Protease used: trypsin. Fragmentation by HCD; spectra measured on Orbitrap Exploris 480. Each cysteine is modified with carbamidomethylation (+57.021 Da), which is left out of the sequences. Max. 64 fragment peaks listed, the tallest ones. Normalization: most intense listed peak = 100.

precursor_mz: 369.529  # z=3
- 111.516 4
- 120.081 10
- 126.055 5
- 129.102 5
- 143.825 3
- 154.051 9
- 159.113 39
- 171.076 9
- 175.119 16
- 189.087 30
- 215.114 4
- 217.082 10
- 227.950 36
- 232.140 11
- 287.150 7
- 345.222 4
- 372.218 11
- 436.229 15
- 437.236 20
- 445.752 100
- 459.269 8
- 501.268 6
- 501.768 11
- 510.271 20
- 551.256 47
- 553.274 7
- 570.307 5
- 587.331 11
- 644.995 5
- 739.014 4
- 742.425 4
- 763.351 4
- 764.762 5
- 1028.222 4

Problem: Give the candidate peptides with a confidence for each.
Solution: SEFRQNLGR (prob. 0.99)

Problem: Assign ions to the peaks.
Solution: 120.081 [imm. F] | 175.119 [y1] | 189.087 [a2] | 215.114 [y2-NH3] | 217.082 [b2] | 232.140 [y2] | 345.222 [y3] | 372.218 [y6++] | 437.236 [y7-NH3++] | 445.752 [y7++] | 459.269 [y4] | 501.268 [y8-H2O++] | 510.271 [y8++] | 587.331 [y5]

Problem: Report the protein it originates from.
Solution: AP-2 complex subunit alpha-1 (Ap2a1, P17426, Mus musculus), residues 767 to 775 (other genes whose proteins hold it: 5).

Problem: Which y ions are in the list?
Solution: y1, y2, y3, y4, y5, y6, y7 and y8.